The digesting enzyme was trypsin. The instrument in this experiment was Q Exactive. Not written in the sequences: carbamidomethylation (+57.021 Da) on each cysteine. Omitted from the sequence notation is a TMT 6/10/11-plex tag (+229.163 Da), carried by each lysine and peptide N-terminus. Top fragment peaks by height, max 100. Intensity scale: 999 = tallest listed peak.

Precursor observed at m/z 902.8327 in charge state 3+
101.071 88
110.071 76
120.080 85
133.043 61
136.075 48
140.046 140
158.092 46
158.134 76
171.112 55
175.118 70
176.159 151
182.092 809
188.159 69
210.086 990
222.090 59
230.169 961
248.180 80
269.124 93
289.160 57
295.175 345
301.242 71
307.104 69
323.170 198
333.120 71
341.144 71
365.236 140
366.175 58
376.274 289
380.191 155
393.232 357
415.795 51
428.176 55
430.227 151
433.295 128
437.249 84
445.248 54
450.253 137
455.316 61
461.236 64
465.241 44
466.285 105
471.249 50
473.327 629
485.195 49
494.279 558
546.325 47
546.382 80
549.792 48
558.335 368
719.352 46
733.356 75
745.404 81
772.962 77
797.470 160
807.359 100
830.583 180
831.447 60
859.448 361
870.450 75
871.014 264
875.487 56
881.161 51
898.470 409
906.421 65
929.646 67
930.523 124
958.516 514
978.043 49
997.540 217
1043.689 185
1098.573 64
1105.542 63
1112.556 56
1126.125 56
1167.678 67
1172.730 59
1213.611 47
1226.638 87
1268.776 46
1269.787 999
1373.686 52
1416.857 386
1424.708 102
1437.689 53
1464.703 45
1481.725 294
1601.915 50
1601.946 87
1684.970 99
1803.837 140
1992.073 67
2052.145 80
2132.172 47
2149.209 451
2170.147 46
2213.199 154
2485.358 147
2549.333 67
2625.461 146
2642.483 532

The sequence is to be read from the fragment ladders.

The precursor's neutral mass is 2705.476 Da, given m/z 902.8327 and charge 3+.

Reading from the C-terminal end, the y series starts at water plus a proton (19.018):
y1 376.274: +357.256 = K(+229.16)
y2 473.327: +97.053 = P
y3 830.583: +357.256 = K(+229.16)
y4 929.646: +99.063 = V
y5 1043.689: +114.043 = N
y6 1172.730: +129.041 = E
y7 1269.787: +97.057 = P
y8 1416.857: +147.070 = F
y10 1601.946: +185.089 = a gap that could be A + N, or G + Q
Spacing between the final y ion and MH+: 1104.54 = an unresolved gap

b ladder, starting at 1.007 for a proton, read from the N-terminus:
b1 393.232: +392.225 = Y with the terminal +229.16
b2 494.279: +101.047 = T
b ion 745.404: +251.125 = an unresolved gap
b ion 859.448: +114.044 = N
b ion 958.516: +99.068 = V
b ion 1105.542: +147.026 = M(+15.99)
b ion 1437.689: +332.147 = an unresolved gap

These steps get as far as YT[251.125]NVM(ox)[185.089]FPENVKPK, leaving the gaps open.

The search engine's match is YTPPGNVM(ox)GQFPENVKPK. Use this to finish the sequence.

251.125 = PPG (calculated 251.127)
185.089 = GQ (calculated 185.080)
Whole peptide: calculated 2705.482 Da, measured 2705.476.

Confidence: confident
Peak labels: 101.071 [imm Q] | 120.080 [imm F] | 136.075 [imm Y] | 230.169 [tag ion] | 269.124 [internal PGN] | 333.120 [internal M(ox)GQ] | 341.144 [internal PEN] | 365.236 [a1] | 366.175 [internal PPGN] | 376.274 [y1] | 393.232 [b1] | 415.795 [y3++] | 455.316 [y2-H2O] | 465.241 [internal PPGNV] | 466.285 [a2] | 473.327 [y2] | 494.279 [b2] | 745.404 [b5] | 772.962 [y9++] | 797.470 [internal PENVK] | 830.583 [y3] | 831.447 [a6] | 859.448 [b6] | 929.646 [y4] | 930.523 [a7] | 958.516 [b7] | 1043.689 [y5] | 1098.573 [b9-CH4SO] | 1105.542 [b8] | 1172.730 [y6] | 1226.638 [b10-CH4SO] | 1269.787 [y7] | 1416.857 [y8] | 1437.689 [b11] | 1601.946 [y10] | 1684.970 [y11-CH4SO] | 2052.145 [y15-CH4SO] | 2149.209 [y16-CH4SO] | 2170.147 [b16-CH4SO] | 2213.199 [y16]